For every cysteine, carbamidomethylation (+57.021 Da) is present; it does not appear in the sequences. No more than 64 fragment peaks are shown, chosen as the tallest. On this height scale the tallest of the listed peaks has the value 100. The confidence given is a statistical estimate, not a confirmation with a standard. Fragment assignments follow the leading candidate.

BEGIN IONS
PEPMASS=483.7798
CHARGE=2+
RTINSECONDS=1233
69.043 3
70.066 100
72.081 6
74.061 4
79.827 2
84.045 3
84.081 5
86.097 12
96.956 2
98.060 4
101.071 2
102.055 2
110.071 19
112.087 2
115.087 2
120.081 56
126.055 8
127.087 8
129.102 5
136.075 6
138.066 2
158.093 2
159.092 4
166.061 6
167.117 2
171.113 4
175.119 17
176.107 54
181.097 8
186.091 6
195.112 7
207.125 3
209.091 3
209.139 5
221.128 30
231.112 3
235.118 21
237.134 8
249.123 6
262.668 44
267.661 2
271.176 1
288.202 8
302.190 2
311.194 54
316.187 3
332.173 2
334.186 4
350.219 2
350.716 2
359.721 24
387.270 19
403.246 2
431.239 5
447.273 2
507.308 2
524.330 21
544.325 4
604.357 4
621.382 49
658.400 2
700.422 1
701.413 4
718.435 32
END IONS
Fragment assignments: imm. P at 70.066 | imm. F at 120.081 | y5^2+ at 311.194 | y5 at 621.382 | y4^2+ at 262.668 | y6 at 718.435 | a2 at 221.128 | y6^2+ at 359.721 | PH internal at 235.118 | y4 at 524.330 | imm. H at 110.071 | y3 at 387.270 | y1 at 175.119 | imm. L/I at 86.097 | y2 at 288.202 | HV internal at 237.134 | PP internal at 195.112 | imm. V at 72.081 | b2 at 249.123 | HV-CO internal at 209.139 | PPHV internal at 431.239 | PHV internal at 334.186 | imm. T at 74.061 | PPHVI internal at 544.325 | y6-NH3 at 701.413 | y5-NH3 at 604.357 | b2-H2O at 231.112 | PH-CO internal at 207.125 | y4-NH3 at 507.308 | PP-CO internal at 167.117 | PPH internal at 332.173 | y1-NH3 at 158.093 | PHVI internal at 447.273 | imm. R-NH3 at 112.087 | HVI internal at 350.219 | y2-NH3 at 271.176
Possible identities:
- FTPPHVIR (high, 99%)
Modifications: none | Chemical formula: C46H71N13O10 | Theoretical neutral mass: 965.5447 Da | Explained intensity: 79% | Measured neutral mass: 965.545 Da | Order not shown by the fragments: F1-T2

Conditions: The protease used was trypsin. Fragmentation method: HCD.